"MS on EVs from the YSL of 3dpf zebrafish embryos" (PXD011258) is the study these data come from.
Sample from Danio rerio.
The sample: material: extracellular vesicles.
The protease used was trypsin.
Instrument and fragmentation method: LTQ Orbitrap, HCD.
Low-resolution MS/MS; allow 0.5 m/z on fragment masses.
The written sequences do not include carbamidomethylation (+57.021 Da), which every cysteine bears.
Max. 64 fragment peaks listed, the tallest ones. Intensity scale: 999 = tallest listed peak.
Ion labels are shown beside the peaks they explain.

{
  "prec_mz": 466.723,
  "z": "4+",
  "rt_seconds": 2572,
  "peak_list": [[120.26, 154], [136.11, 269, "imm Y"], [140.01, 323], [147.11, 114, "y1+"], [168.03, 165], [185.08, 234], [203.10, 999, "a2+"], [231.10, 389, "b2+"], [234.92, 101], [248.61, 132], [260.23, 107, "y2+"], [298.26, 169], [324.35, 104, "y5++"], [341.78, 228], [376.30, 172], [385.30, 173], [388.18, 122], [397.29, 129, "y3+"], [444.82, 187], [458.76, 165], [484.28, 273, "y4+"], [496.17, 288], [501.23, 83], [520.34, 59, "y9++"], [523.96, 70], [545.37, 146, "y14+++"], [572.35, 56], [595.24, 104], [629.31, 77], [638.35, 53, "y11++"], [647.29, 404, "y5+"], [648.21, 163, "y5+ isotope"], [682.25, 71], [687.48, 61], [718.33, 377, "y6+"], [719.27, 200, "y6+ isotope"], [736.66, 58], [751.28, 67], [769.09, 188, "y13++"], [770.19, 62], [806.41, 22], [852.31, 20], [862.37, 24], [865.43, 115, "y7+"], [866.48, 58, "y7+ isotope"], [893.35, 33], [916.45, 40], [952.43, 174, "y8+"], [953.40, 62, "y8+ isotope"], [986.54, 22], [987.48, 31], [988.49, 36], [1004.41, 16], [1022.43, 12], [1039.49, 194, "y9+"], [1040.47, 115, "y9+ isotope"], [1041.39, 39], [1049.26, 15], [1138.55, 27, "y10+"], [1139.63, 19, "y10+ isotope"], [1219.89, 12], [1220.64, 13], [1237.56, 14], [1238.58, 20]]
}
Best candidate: TEPNM[+15.9949]HVSSFAYSHIK - very strong, 99%
Modifications: oxidation on M5
Monoisotopic mass: 1862.8621 Da
Matched intensity: 56%
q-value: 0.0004
Source protein: Vitellogenin 5 precursor (vtg5, A0A8M1N6R0)
Protein positions: 577-592
Order not fixed by the main ion series: T1-E2, N4-M5